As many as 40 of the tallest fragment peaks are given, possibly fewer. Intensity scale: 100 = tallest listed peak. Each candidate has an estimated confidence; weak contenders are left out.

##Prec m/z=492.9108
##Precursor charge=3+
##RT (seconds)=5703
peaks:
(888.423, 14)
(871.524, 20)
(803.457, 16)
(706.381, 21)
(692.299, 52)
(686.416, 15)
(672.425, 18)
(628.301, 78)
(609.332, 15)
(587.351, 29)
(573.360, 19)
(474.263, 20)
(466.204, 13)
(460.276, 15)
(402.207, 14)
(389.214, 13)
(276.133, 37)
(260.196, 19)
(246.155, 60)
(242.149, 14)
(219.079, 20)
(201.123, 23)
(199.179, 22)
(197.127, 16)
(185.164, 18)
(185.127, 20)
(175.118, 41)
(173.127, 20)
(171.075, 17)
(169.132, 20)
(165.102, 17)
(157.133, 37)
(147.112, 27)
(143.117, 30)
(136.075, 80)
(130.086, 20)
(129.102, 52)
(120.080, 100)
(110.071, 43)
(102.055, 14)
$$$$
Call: FQILEGPPESM[Oxidation]GR [fairly confident, 90%]
Mods: oxidation on M11 | Molecular formula: C64H101N17O21S | Mass error: +1.8 ppm | Share of listed intensity explained: 32% | Backbone bonds with an ion: 5 of 12 | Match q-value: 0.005 | Source protein: Rab GDP dissociation inhibitor alpha (Gdi1, P50396) | Location: 56-68 | Protein's organism: Mus musculus
Annotated peaks: 175.118 is y1; 466.204 is y4; 692.299 is y6; 276.133 is b2; 389.214 is b3; 402.207 is y4-CH4SO; 628.301 is y6-CH4SO; 102.055 is Imm-E; 120.080 is Imm-F

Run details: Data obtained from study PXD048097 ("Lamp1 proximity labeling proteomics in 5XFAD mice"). The sample was prepared from Mus musculus. Sample details: treatment: proximity labeling with Lamp1 bait. The protein sample was treated with trypsin for digestion. Which instrument and fragmentation? Q Exactive and HCD.